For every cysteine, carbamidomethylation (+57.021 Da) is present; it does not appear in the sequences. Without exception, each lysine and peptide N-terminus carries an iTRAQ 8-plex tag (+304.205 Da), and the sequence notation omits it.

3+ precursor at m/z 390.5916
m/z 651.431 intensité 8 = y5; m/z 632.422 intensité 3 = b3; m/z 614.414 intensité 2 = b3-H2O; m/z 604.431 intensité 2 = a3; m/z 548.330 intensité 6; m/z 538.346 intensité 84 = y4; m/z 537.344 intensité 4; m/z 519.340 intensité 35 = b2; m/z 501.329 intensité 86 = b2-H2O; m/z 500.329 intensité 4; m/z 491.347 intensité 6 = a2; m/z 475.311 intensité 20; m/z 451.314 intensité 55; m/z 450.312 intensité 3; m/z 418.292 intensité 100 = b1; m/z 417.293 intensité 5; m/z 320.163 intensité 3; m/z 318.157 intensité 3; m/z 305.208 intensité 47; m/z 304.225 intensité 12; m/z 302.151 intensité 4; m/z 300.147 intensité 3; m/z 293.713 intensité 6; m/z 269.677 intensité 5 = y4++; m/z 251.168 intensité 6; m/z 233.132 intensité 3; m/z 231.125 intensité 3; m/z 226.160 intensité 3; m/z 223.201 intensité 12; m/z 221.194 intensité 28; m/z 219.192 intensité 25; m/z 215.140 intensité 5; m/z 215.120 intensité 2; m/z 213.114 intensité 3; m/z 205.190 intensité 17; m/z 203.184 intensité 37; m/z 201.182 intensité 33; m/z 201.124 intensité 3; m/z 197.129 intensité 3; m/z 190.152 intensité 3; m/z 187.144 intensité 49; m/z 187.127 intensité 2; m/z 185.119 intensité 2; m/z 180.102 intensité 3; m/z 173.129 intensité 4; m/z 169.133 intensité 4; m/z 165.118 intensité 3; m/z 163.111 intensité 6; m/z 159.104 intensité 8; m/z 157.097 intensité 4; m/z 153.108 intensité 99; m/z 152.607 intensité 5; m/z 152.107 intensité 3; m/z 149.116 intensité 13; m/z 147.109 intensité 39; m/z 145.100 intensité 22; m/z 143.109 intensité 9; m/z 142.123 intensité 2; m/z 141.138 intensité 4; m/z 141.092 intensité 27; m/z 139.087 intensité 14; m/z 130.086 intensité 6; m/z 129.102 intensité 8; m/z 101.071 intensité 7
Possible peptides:
#1 LTIHLLR 65%
#2 something unlisted 35%

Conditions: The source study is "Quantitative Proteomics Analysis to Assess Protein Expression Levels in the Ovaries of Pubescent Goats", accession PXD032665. Sample from Capra hircus. Conditions of this sample: strain: Anhui white goat; material: ovary; itraq mix: prepubertal and pubertal ovaries. Digest: trypsin. MS/MS acquired on Q Exactive HF.